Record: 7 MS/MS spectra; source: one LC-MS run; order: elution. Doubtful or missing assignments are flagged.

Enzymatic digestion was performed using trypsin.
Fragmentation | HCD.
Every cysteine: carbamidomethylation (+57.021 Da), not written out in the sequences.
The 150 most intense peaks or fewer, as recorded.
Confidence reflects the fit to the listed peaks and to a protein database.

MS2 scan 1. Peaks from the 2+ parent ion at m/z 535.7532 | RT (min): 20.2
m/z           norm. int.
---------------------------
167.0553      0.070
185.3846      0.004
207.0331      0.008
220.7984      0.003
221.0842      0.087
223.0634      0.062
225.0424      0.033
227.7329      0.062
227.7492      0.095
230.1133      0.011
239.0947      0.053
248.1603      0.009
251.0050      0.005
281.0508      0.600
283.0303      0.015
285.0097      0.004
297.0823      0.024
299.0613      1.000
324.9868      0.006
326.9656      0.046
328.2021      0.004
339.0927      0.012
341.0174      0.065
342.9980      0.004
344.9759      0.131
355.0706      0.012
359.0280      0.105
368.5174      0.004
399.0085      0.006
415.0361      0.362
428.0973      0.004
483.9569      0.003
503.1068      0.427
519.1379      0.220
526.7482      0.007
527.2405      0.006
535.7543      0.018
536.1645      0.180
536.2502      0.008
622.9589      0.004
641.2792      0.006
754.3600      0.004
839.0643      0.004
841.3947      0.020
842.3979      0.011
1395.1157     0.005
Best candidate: TQSIYDDTK
Estimated probability: 60%
Measured neutral mass: 1069.492 Da
Ion assignments: y2+ 248.1603, y5+ 641.2792, y6+ 754.3600, y7+ 841.3947, b2+ 230.1133, precursor-H2O++ 526.7482, precursor-NH3++ 527.2405, precursor++ 535.7543, y7+ iso1 842.3979

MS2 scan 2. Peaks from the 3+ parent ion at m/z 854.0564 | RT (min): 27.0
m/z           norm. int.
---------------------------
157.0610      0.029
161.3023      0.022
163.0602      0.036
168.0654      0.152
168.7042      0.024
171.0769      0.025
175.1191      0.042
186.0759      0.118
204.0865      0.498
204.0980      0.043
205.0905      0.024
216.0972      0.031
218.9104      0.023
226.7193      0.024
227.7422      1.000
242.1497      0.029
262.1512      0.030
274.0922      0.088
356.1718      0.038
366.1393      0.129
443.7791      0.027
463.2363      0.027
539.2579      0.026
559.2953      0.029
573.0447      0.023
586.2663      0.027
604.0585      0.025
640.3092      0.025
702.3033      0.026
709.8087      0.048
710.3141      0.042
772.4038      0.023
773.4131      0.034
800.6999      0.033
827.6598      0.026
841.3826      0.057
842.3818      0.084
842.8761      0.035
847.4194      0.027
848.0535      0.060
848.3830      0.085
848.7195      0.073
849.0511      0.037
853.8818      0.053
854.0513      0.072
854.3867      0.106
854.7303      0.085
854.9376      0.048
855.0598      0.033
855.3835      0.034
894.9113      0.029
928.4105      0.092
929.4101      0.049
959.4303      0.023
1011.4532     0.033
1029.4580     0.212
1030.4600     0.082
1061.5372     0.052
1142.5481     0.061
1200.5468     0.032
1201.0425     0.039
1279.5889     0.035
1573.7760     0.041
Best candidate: AFHTEISSSENNTLTSSNTYNSR
Estimated probability: 90%
Calculated mass: 2559.1474 Da | Bonds covered: 10 of 22 | Measured neutral mass: 2559.147 Da
Ion assignments: y1+ 175.1191, y2+ 262.1512, y4+ 539.2579, y5+ 640.3092, y7+ 841.3826, y8+ 928.4105, y9+ 1029.4580, y10+ 1142.5481, b3+ 356.1718, b5+ 586.2663, b13++ 709.8087, b19++ 1011.4532, b17-H2O++ 894.9113, precursor-H2O+++ 848.0535, precursor+++ 854.0513, b13++ iso1 710.3141, precursor-H2O+++ iso1 848.3830, precursor-H2O+++ iso2 848.7195, precursor-H2O+++ iso3 849.0511, precursor+++ iso1 854.3867, y8+ iso1 929.4101, y9+ iso1 1030.4600

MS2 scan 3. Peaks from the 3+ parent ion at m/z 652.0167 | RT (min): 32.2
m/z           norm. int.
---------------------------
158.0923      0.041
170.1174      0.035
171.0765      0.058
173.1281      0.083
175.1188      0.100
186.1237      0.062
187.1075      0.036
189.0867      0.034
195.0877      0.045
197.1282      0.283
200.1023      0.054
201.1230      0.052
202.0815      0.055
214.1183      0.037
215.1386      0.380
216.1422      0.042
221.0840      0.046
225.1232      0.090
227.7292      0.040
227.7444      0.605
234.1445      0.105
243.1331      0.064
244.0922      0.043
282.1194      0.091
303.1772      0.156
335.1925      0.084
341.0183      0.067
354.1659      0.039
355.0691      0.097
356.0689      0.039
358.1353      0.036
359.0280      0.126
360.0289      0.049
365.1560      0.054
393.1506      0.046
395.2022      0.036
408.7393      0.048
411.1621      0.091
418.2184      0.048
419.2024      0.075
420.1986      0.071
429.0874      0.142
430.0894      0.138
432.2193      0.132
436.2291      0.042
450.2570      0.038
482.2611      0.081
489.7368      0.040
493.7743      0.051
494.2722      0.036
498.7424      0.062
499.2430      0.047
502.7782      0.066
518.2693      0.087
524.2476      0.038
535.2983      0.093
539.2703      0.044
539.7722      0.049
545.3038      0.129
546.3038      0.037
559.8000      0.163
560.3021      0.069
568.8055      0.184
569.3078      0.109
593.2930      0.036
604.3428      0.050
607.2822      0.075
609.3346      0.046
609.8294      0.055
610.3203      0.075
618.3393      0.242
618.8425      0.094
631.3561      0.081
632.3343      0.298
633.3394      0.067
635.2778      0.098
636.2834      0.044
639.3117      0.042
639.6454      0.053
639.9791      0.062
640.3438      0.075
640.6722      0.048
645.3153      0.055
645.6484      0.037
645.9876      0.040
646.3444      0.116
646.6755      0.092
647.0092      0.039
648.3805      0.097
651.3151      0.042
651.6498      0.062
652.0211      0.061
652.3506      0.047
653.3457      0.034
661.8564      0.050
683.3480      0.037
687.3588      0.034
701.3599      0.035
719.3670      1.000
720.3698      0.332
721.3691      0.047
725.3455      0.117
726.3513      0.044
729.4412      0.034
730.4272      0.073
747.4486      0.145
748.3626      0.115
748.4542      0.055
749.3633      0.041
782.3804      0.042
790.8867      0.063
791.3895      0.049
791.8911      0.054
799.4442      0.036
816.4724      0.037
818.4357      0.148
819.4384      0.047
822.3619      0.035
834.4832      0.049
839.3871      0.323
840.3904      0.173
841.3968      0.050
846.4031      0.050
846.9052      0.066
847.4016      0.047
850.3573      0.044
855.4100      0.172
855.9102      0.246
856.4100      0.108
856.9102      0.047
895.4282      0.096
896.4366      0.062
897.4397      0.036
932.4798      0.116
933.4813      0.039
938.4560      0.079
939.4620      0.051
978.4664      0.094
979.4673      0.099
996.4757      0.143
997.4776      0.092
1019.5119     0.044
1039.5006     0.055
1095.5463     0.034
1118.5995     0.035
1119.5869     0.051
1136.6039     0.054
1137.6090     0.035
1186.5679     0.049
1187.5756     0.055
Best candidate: QGIHVLVSTSNVSSLEGAR
Estimated probability: 99%
Calculated mass: 1953.0280 Da | Bonds covered: 14 of 18 | Measured neutral mass: 1953.028 Da
Ion assignments: y1+ 175.1188, y3+ 303.1772, y4+ 432.2193, y5+ 545.3038, y6+ 632.3343, y7+ 719.3670, y8+ 818.4357, y9+ 932.4798, y10+ 1019.5119, b4+ 436.2291, b5+ 535.2983, b6+ 648.3805, b7+ 747.4486, b8+ 834.4832, b11+ 1136.6039, b11++ 568.8055, b12++ 618.3393, b13++ 661.8564, y7-H2O+ 701.3599, y13-NH3++ 645.3153, b4-H2O+ 418.2184, b4-NH3+ 419.2024, b5-NH3+ 518.2693, b6-NH3+ 631.3561, b7-H2O+ 729.4412, b7-NH3+ 730.4272, b8-H2O+ 816.4724, b8-H2O++ 408.7393, b10-H2O++ 502.7782, b11-H2O+ 1118.5995, b11-NH3+ 1119.5869, b11-H2O++ 559.8000, b12-H2O++ 609.3346, b12-NH3++ 609.8294, a2+ 158.0923, precursor-NH3+++ 646.3444, internal-ST-H2O 171.0765, internal-SL-CO 173.1281, internal-NV-CO 186.1237, internal-VS 187.1075, internal-ST 189.0867, internal-SL 201.1230, internal-SN 202.0815, internal-NV 214.1183, y5+ iso1 546.3038, b11-H2O++ iso1 560.3021, b11++ iso1 569.3078, b12++ iso1 618.8425, y6+ iso1 633.3394, precursor-NH3+++ iso1 646.6755, precursor-NH3+++ iso2 647.0092, y7+ iso1 720.3698, y7+ iso2 721.3691, b7+ iso1 748.4542, y8+ iso1 819.4384, y9+ iso1 933.4813, b11+ iso1 1137.6090
Another precursor seems to contribute: EIESGHIFTVNDQFTSK [z=3] - y2+ 234.1445, b2+ 243.1331, y3+ 335.1925, y4+ 482.2611, y5+ 610.3203, y6+ 725.3455, y7+ 839.3871, y8+ 938.4560, y9+ 1039.5006, y10+ 1186.5679

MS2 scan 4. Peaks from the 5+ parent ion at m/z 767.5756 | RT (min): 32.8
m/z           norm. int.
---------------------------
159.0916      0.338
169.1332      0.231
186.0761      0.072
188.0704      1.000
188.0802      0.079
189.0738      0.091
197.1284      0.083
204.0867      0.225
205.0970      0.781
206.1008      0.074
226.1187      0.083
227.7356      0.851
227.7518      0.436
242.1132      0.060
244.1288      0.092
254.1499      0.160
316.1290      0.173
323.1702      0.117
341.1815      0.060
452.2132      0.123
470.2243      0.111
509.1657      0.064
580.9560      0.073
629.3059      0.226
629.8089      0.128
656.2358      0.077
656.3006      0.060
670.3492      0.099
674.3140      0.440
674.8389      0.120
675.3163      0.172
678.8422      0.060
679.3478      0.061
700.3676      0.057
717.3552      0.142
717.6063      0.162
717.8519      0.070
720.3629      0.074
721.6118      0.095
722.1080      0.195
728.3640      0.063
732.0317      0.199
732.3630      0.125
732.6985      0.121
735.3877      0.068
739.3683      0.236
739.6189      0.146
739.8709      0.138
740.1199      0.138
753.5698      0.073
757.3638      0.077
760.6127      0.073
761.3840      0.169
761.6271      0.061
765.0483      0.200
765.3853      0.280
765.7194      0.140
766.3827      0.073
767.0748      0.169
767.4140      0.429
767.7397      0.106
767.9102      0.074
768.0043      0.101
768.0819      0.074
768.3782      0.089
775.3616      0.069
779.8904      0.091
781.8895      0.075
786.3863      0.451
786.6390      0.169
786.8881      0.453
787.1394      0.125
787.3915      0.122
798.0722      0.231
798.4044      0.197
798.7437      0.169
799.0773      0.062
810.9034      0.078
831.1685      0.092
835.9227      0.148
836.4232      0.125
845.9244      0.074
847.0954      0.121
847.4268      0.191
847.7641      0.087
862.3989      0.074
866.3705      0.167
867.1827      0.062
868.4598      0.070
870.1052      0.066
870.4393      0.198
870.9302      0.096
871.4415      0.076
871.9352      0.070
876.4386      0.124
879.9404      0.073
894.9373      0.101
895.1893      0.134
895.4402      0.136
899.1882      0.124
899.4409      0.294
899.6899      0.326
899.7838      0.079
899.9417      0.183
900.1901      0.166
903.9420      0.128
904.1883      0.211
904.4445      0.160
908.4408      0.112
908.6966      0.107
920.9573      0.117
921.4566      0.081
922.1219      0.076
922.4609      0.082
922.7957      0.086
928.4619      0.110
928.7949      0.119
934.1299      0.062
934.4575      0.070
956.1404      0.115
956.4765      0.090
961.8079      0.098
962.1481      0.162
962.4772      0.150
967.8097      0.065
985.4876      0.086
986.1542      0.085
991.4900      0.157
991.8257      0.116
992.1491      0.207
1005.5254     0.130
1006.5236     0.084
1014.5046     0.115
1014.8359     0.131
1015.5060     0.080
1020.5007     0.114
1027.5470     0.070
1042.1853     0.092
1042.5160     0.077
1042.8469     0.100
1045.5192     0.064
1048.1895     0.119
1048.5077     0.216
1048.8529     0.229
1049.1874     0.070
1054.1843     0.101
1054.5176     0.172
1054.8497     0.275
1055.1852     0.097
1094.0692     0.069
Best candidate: RQPSIASQHHDVTNVSTPTHVVFSSSTASTPVGSEW
Estimated probability: 90%
Calculated mass: 3832.8405 Da | Bonds covered: 16 of 35 | Measured neutral mass: 3832.842 Da
Ion assignments: y1+ 205.0970, y6+ 674.3140, y7+ 775.3616, y8+ 862.3989, b8+ 868.4598, b9+ 1005.5254, b11++ 629.3059, b12++ 678.8422, b14++ 786.3863, b15++ 835.9227, b20+++ 732.0317, b21+++ 765.0483, b22+++ 798.0722, b23+++ 847.0954, b26+++ 934.1299, b27+++ 967.8097, b28+++ 991.4900, b29+++ 1020.5007, b30+++ 1054.1843, y2-H2O+ 316.1290, y6-H2O+ 656.3006, b13-H2O++ 720.3629, b16-H2O++ 870.4393, b16-NH3++ 870.9302, b17-H2O++ 920.9573, internal-VGS-H2O 226.1187, internal-VGS 244.1288, internal-PVG 254.1499, internal-PVGS 341.1815, internal-PVGSE 470.2243, Imm-W 159.0916, y1+ iso1 206.1008, b11++ iso1 629.8089, y6+ iso1 675.3163, b12++ iso1 679.3478, b20+++ iso1 732.3630, b20+++ iso2 732.6985, b21+++ iso1 765.3853, b21+++ iso2 765.7194, b14++ iso1 786.8881, b14++ iso2 787.3915, b22+++ iso1 798.4044, b22+++ iso2 798.7437, b22+++ iso3 799.0773, b15++ iso1 836.4232, b23+++ iso1 847.4268, b23+++ iso2 847.7641, b17-H2O++ iso1 921.4566, b26+++ iso1 934.4575, b28+++ iso1 991.8257, b9+ iso1 1006.5236, b30+++ iso1 1054.5176, b30+++ iso2 1054.8497, b30+++ iso3 1055.1852

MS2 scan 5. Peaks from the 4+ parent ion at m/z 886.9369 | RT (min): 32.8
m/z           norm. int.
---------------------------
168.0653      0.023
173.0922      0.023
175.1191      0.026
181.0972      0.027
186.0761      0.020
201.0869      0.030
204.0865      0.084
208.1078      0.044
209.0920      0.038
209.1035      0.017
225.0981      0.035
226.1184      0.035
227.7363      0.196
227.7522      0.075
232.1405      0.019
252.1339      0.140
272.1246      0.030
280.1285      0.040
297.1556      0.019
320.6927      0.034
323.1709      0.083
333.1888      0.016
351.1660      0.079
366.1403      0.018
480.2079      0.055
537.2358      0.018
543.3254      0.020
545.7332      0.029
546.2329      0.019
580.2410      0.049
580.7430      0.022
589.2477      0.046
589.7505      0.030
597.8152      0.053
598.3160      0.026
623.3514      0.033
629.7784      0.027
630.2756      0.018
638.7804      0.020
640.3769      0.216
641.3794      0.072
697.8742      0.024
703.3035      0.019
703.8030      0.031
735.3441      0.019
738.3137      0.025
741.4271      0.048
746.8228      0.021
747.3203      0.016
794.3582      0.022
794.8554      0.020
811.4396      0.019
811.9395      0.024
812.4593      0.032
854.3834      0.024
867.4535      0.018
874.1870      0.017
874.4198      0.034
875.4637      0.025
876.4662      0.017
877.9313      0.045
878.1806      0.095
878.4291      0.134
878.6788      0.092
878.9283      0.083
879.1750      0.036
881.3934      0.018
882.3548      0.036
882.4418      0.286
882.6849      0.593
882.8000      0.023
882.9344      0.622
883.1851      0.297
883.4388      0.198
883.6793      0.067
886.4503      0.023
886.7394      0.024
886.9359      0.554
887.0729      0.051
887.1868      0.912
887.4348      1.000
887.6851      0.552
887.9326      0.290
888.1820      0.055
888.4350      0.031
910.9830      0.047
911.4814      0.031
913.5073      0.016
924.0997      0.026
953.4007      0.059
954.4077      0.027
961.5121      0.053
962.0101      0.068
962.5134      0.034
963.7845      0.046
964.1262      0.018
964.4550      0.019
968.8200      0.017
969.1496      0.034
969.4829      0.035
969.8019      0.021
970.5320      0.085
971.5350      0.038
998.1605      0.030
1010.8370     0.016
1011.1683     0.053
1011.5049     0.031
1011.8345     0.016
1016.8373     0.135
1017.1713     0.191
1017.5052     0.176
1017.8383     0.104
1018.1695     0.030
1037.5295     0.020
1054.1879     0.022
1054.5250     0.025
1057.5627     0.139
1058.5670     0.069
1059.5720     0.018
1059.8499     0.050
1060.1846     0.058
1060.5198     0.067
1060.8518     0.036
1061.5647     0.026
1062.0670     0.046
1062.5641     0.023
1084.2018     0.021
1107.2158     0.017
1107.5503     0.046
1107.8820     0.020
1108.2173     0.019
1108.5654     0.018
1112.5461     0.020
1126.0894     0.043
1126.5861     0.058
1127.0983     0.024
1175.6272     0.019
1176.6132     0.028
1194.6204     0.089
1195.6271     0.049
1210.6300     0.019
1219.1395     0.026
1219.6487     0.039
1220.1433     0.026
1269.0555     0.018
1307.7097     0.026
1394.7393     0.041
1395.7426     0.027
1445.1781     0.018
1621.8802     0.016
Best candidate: QPAAEGSGSDAHSVESLTAQNLSLHSGTATPPLTGR
Estimated probability: 99%
Calculated mass: 3543.7190 Da | Bonds covered: 26 of 35 | Measured neutral mass: 3543.718 Da
Ion assignments: y1+ 175.1191, y2+ 232.1405, y3+ 333.1888, y5+ 543.3254, y6+ 640.3769, y6++ 320.6927, y7+ 741.4271, y8+ 812.4593, y9+ 913.5073, y10+ 970.5320, y11+ 1057.5627, y12+ 1194.6204, y12++ 597.8152, y13+ 1307.7097, y14+ 1394.7393, y14++ 697.8742, y16+ 1621.8802, y16++ 811.4396, y17++ 875.4637, y18++ 910.9830, y19++ 961.5121, y21++ 1061.5647, y22++ 1126.0894, y23++ 1175.6272, y24++ 1219.1395, y29+++ 968.8200, y31+++ 1016.8373, y32+++ 1059.8499, y34+++ 1107.2158, b2+ 226.1184, b3+ 297.1556, y6-NH3+ 623.3514, y12-H2O+ 1176.6132, y24-NH3++ 1210.6300, b2-H2O+ 208.1078, b2-NH3+ 209.0920, b3-NH3+ 280.1285, b4-NH3+ 351.1660, b5-NH3+ 480.2079, b6-NH3+ 537.2358, b10-H2O+ 882.3548, b11-H2O+ 953.4007, b12-H2O++ 545.7332, b13-H2O++ 589.2477, b14-H2O++ 638.7804, b15-H2O++ 703.3035, b15-NH3++ 703.8030, b16-H2O++ 746.8228, b18-NH3++ 854.3834, precursor-H2O++++ 882.4418, precursor-NH3++++ 882.6849, precursor++++ 886.9359, internal-TA 173.0922, internal-AE 201.0869, internal-AH 209.1035, internal-HS 225.0981, internal-AAE 272.1246, b12-H2O++ iso1 546.2329, b13-H2O++ iso1 589.7505, y12++ iso1 598.3160, y6+ iso1 641.3794, b16-H2O++ iso1 747.3203, y16++ iso1 811.9395, precursor-NH3++++ iso1 882.9344, precursor-NH3++++ iso2 883.1851, precursor-NH3++++ iso3 883.4388, precursor++++ iso1 887.1868, precursor++++ iso2 887.4348, precursor++++ iso3 887.6851, y18++ iso1 911.4814, b11-H2O+ iso1 954.4077, y19++ iso1 962.0101, y19++ iso2 962.5134, y29+++ iso1 969.1496, y29+++ iso2 969.4829, y10+ iso1 971.5350, y31+++ iso1 1017.1713, y31+++ iso2 1017.5052, y31+++ iso3 1017.8383, y11+ iso1 1058.5670, y11+ iso2 1059.5720, y32+++ iso1 1060.1846, y32+++ iso2 1060.5198, y32+++ iso3 1060.8518, y21++ iso1 1062.0670, y21++ iso2 1062.5641, y34+++ iso1 1107.5503, y34+++ iso2 1107.8820, y34+++ iso3 1108.2173, y22++ iso1 1126.5861, y12+ iso1 1195.6271, y24++ iso1 1219.6487, y24++ iso2 1220.1433, y14+ iso1 1395.7426

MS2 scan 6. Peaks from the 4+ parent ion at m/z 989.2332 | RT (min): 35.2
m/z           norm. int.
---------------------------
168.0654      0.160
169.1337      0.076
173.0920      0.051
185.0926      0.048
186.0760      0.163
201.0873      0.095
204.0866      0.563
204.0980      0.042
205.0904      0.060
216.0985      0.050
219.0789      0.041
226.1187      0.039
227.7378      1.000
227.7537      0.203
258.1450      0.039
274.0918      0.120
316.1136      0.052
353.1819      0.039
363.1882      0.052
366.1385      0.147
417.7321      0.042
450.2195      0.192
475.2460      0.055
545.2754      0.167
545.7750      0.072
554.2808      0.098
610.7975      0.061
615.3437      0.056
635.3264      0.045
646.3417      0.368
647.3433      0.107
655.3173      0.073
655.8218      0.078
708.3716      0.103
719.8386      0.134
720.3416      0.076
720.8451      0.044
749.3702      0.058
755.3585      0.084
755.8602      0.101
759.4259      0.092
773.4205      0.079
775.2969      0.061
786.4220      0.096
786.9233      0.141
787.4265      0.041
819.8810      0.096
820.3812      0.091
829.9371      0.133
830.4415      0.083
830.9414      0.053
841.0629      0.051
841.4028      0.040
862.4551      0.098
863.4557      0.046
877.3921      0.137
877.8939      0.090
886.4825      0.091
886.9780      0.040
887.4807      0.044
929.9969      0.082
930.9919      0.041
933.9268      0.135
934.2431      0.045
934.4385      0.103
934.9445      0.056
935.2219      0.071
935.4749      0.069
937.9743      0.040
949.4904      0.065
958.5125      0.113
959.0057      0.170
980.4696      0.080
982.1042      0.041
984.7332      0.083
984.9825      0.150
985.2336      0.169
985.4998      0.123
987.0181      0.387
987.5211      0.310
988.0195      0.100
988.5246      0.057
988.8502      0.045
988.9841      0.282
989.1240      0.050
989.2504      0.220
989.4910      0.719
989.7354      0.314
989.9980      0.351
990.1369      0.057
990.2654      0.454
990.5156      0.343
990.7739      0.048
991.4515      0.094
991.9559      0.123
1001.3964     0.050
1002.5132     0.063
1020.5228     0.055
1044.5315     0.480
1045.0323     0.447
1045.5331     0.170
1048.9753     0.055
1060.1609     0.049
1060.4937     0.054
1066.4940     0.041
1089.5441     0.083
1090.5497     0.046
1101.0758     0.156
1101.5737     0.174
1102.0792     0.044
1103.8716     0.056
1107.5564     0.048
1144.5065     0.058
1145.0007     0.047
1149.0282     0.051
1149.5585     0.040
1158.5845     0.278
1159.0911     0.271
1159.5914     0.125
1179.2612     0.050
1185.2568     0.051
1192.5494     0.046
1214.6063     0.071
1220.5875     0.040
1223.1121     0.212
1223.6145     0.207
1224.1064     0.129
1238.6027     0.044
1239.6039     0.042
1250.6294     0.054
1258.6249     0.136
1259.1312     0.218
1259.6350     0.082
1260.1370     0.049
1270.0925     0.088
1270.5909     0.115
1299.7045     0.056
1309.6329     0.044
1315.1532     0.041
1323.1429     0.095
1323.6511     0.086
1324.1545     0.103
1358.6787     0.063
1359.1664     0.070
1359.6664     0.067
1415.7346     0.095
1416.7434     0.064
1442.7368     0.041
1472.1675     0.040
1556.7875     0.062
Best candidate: LQQHQNLSASMAEAEDLDGGSLSRPQSSGSLLPVSSEK
Estimated probability: 99%
Calculated mass: 3952.9073 Da | Bonds covered: 24 of 37 | Measured neutral mass: 3952.904 Da
Ion assignments: y3+ 363.1882, y4+ 450.2195, y6+ 646.3417, y7+ 759.4259, y14+ 1415.7346, y14++ 708.3716, y15++ 786.4220, y16++ 829.9371, y17++ 886.4825, y18++ 929.9969, y19++ 958.5125, y20++ 987.0181, y21++ 1044.5315, y22++ 1101.0758, y23++ 1158.5845, y24++ 1223.1121, y25++ 1258.6249, y26++ 1323.1429, y27++ 1358.6787, b5+ 635.3264, b6+ 749.3702, b7+ 862.4551, b8+ 949.4904, b8++ 475.2460, b9+ 1020.5228, b10+ 1107.5564, b10++ 554.2808, b11+ 1238.6027, b12+ 1309.6329, b12++ 655.3173, b13++ 719.8386, b14++ 755.3585, b15++ 819.8810, b16++ 877.3921, b17++ 933.9268, b18++ 991.4515, b24++ 1270.0925, y2-H2O+ 258.1450, y3-H2O++ 173.0920, y24-NH3++ 1214.6063, b3-NH3+ 353.1819, b9-H2O+ 1002.5132, b10-H2O+ 1089.5441, b10-H2O++ 545.2754, b11-H2O+ 1220.5875, b11-H2O++ 610.7975, precursor-H2O++++ 984.7332, precursor-NH3++++ 984.9825, internal-AE 201.0873, internal-QS 216.0985, internal-SM 219.0789, internal-PQ 226.1187, internal-AED 316.1136, b10-H2O++ iso1 545.7750, y6+ iso1 647.3433, b12++ iso1 655.8218, b13++ iso1 720.3416, b13++ iso2 720.8451, b14++ iso1 755.8602, y15++ iso1 786.9233, y15++ iso2 787.4265, b15++ iso1 820.3812, y16++ iso1 830.4415, y16++ iso2 830.9414, b7+ iso1 863.4557, b16++ iso1 877.8939, y17++ iso1 886.9780, y17++ iso2 887.4807, y19++ iso1 959.0057, precursor-NH3++++ iso1 985.2336, y20++ iso1 987.5211, y20++ iso2 988.0195, y20++ iso3 988.5246, b18++ iso1 991.9559, y21++ iso1 1045.0323, y21++ iso2 1045.5331, b10-H2O+ iso1 1090.5497, y22++ iso1 1101.5737, y22++ iso2 1102.0792, y23++ iso1 1159.0911, y23++ iso2 1159.5914, y24++ iso1 1223.6145, y24++ iso2 1224.1064, b11+ iso1 1239.6039, y25++ iso1 1259.1312, y25++ iso2 1259.6350, y25++ iso3 1260.1370, b24++ iso1 1270.5909, y26++ iso1 1323.6511, y26++ iso2 1324.1545, y14+ iso1 1416.7434

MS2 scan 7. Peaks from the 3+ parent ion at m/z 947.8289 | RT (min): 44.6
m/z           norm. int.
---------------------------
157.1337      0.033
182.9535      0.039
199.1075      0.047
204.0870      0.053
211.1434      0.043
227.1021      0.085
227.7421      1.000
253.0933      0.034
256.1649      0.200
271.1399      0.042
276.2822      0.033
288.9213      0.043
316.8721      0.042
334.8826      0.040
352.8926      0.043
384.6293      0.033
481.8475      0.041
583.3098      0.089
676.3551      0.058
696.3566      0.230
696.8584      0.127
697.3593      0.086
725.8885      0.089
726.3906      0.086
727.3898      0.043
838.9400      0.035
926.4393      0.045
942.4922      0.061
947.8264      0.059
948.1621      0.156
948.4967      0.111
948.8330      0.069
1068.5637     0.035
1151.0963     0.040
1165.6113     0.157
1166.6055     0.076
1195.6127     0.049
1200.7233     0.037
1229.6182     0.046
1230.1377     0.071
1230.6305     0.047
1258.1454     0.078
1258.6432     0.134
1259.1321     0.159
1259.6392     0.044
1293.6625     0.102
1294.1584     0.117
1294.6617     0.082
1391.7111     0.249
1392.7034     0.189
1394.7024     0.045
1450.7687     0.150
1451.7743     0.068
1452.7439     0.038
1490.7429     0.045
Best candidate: AALAGGTTMIIDHVVPEPGSSLLTSFEK
Estimated probability: 90%
Calculated mass: 2840.4630 Da | Bonds covered: 7 of 27 | Measured neutral mass: 2840.465 Da
Ion assignments: y10+ 1068.5637, y11+ 1165.6113, y11++ 583.3098, y13+ 1391.7111, y13++ 696.3566, y23++ 1229.6182, y24++ 1258.1454, y25++ 1293.6625, b3+ 256.1649, b14++ 676.3551, b15+ 1450.7687, b15++ 725.8885, b17++ 838.9400, precursor+++ 947.8264, internal-PE-CO 199.1075, internal-PE 227.1021, internal-DH 253.0933, y13++ iso1 696.8584, y13++ iso2 697.3593, b15++ iso1 726.3906, precursor+++ iso1 948.1621, precursor+++ iso2 948.4967, precursor+++ iso3 948.8330, y11+ iso1 1166.6055, y24++ iso1 1258.6432, y25++ iso1 1294.1584, y25++ iso2 1294.6617, y13+ iso1 1392.7034, b15+ iso1 1451.7743